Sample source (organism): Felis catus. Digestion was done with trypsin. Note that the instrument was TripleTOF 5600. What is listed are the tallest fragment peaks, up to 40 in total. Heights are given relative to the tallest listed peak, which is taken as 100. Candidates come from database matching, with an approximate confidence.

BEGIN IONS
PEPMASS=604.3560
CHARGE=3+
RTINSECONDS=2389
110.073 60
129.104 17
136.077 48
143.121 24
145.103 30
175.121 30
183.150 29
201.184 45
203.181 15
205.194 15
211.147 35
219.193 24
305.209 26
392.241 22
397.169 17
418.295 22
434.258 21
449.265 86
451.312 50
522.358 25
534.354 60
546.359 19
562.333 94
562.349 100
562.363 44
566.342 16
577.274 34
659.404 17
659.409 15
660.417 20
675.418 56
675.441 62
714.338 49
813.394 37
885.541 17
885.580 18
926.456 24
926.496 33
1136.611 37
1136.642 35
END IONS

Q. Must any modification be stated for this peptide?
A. Yes. Present: an iTRAQ 8-plex tag on the N-terminus and carbamidomethylation on C10.

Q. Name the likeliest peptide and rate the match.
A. (+304.21)-SGILPILVHC(+57.02)LER - 99%

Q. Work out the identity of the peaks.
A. imm H (110.073) | y1 (175.121) | b1 (392.241) | b2 (449.265) | a3 (534.354) | b3 (562.349) | y4 (577.274) | b4 (675.441) | y5 (714.338) | y6 (813.394) | b6 (885.580) | y7 (926.496) | y9 (1136.611)

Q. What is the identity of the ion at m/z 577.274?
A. The ion at m/z 577.274 is y4, corresponding to the last 4 residues (CLER), charge 1+.

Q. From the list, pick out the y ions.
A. y1, y4, y5, y6, y7 and y9.